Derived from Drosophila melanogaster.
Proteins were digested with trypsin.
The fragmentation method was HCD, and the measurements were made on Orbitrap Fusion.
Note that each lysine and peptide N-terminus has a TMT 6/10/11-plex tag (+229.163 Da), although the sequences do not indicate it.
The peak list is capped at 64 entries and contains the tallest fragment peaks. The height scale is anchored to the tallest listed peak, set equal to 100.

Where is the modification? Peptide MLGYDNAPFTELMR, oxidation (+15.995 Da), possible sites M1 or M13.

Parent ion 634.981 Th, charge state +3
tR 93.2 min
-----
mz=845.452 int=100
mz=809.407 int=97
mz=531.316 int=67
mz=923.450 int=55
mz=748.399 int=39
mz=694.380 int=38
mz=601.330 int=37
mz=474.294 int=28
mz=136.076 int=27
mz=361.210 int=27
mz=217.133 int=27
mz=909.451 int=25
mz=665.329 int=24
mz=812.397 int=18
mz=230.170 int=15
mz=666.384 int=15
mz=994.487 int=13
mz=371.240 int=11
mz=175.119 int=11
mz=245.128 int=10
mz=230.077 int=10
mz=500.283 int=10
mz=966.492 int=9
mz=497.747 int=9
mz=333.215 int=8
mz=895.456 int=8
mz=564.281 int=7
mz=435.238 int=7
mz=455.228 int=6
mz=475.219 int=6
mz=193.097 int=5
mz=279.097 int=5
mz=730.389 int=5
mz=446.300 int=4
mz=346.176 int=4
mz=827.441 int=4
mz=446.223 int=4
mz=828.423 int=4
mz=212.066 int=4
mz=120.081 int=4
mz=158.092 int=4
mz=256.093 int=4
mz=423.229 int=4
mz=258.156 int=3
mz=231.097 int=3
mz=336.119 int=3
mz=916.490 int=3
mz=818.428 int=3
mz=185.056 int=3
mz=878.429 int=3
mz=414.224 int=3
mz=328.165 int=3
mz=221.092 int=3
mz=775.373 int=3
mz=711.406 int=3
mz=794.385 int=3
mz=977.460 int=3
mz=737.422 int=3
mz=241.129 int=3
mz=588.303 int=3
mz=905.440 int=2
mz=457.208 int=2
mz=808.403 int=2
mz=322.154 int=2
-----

There is a fit between b3 at 531.316, b5 at 809.407 and b6 at 923.450 and M13, and none between b3 at 531.316, b5 at 809.407 and b6 at 923.450 and M1. M13 carries the modification: MLGYDNAPFTELM[Oxidation]R.

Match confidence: 0.99
Ions assigned: 120.081: imm F, 136.076: imm Y, 158.092: y1-NH3, 175.119: y1, 193.097: int. GY-CO, 217.133: int. PF-CO, 221.092: int. GY, 230.077: int. DN, 230.170: whole tag, 231.097: int. TE, 245.128: int. PF, 258.156: y2-CH4SO, 279.097: int. YD, 322.154: y2, 328.165: int. PFT-H2O, 333.215: a1, 336.119: int. GYD, 346.176: int. PFT, 361.210: b1, 371.240: y3-CH4SO, 423.229: y7-CH4SO++, 435.238: y3, 446.223: y7-H2O++, 446.300: a2, 455.228: y7++, 474.294: b2, 475.219: int. PFTE, 500.283: y4-CH4SO, 531.316: b3, 564.281: y4, 588.303: int. PFTEL, 601.330: y5-CH4SO, 665.329: y5, 666.384: a4, 694.380: b4, 748.399: y6-CH4SO, 794.385: y6-H2O, 809.407: b5, 812.397: y6, 845.452: y7-CH4SO, 895.456: a6, 905.440: b6-H2O, 909.451: y7, 916.490: y8-CH4SO, 923.450: b6, 966.492: a7, 977.460: b7-NH3, 994.487: b7